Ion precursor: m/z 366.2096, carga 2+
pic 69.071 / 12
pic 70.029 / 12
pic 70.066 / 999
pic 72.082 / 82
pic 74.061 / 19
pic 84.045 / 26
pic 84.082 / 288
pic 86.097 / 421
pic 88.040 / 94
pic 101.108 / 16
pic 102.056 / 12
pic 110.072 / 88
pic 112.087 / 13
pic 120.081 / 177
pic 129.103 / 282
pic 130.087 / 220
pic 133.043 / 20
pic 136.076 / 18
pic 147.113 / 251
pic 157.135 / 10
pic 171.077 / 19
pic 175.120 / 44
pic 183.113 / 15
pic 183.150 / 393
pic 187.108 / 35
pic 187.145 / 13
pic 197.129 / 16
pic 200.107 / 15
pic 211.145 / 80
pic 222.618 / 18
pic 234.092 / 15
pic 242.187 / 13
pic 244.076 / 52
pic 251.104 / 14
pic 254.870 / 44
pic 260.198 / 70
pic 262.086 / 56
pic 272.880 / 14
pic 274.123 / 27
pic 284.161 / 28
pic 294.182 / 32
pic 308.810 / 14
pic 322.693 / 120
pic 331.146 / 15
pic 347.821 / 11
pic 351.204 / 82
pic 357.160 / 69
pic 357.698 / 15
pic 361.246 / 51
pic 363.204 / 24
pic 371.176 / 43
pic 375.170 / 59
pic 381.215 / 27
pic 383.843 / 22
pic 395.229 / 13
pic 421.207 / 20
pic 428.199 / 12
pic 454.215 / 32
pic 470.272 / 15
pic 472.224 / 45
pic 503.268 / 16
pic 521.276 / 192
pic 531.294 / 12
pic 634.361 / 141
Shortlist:
- SVPPGFK	98%
PTMs: none | Chemical formula: C35H54N8O9 | Monoisotopic mass: 730.4014 Da | Error: +4.5 ppm | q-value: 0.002 | Source protein: Nuclear protein localization protein 4 homolog (NPLOC4, Q8TAT6) | Residues: 92-98 | Species: Homo sapiens | Observed mass: 730.405 Da | Cleavage: one end was not made by the enzyme
Assigned peaks: 70.066: imm P, 72.082: imm V, 84.082: imm K-17, 101.108: imm K, 120.081: imm F, 129.103: y1-18, 130.087: y1-17, 147.113: y1, 187.108: b2, 197.129: internal VP, 284.161: b3, 294.182: y2, 322.693: y6^2+, 351.204: y3, 357.698: prec-17^2+, 363.204: b4-18, 381.215: b4

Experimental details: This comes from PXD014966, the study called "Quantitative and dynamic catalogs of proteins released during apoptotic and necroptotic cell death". Source organism: Homo sapiens. Urea denaturation and sonication, DTT reduction, iodoacetamide alkylation, LysC/trypsin overnight digestion, C18 StageTip cleanup; label-free LC-MS/MS on Orbitrap instruments. Conditions of this sample: time: 7 h; method: label-free. The protease used was trypsin. MS2 fragmentation method: HCD.